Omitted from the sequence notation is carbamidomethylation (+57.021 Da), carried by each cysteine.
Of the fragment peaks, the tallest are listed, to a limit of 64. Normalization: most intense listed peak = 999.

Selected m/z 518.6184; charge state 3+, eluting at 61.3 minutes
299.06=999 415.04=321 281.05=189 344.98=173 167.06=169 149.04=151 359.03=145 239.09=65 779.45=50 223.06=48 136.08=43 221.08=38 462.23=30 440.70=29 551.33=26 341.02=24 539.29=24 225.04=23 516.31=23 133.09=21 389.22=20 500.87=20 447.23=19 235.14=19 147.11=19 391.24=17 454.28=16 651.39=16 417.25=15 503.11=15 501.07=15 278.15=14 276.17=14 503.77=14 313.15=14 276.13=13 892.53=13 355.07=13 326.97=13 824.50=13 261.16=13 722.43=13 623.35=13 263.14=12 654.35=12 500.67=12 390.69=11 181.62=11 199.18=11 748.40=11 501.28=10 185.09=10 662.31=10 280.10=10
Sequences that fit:
1. VYSPSQIGAFILMK [0.90]
PTMs: none; Error: +0.7 ppm; Cleavages seen: 8 of 13; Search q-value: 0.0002; Source protein: Heat shock 70 kDa protein cognate 5 (Hsc70-5, P29845); Observed mass: 1552.833 Da; Order not fixed by the main ion series: V1-Y2, S3-Q6, F10-I11
Peak identities: 136.08 -> immonium Y, 147.11 -> y1, 235.14 -> a2, 263.14 -> b2, 278.15 -> y2, 391.24 -> y3, 651.39 -> y5, 662.31 -> b6, 722.43 -> y6, 779.45 -> y7, 892.53 -> y8

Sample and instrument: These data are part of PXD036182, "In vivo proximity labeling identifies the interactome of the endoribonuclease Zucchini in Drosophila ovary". The analysed material came from Drosophila melanogaster. Sample details: material: ovary; genotype: transgenic Zucchini-TurboID; treatment: bait: Zucchini-TurboID; extract: streptavidin-enriched biotinylated peptides. Proteins were subjected to digestion with trypsin. Data were collected with HCD fragmentation on Orbitrap Eclipse.